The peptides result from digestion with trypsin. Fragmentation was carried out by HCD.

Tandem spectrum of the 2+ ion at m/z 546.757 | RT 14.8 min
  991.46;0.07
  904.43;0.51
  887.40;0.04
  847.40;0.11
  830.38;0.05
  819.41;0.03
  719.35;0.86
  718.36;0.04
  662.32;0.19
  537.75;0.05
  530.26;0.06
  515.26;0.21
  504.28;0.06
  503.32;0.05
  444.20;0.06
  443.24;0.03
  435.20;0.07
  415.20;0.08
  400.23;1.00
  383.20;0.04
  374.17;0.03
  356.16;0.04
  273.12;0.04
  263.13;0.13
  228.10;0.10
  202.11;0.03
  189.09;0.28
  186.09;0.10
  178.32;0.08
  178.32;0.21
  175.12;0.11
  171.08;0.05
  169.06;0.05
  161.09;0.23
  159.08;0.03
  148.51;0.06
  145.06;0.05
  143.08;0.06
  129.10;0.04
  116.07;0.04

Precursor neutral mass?
From (m/z − 1.00728) × 2 we get 1091.499 Da.

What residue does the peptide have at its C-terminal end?
R, arginine.

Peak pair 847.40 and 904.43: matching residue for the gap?
Subtraction gives 57.03, which matches the residue mass of glycine (G) (57.02).

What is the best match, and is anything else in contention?
  TSGQGFDPQR (99%)

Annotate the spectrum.
145.06 internal-SG, 161.09 a2, 171.08 b2-H2O, 175.12 y1, 186.09 internal-GQ, 189.09 b2, 228.10 b3-H2O, 273.12 internal-SGQ, 356.16 b4-H2O, 374.17 b4, 383.20 y3-NH3, 400.23 y3, 415.20 y7-H2O^2, 444.20 y8-NH3^2, 515.26 y4, 537.75 parent-H2O^2, 662.32 y5, 719.35 y6, 830.38 y7-NH3, 847.40 y7, 887.40 y8-NH3, 904.43 y8, 991.46 y9

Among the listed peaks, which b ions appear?
b2 and b4.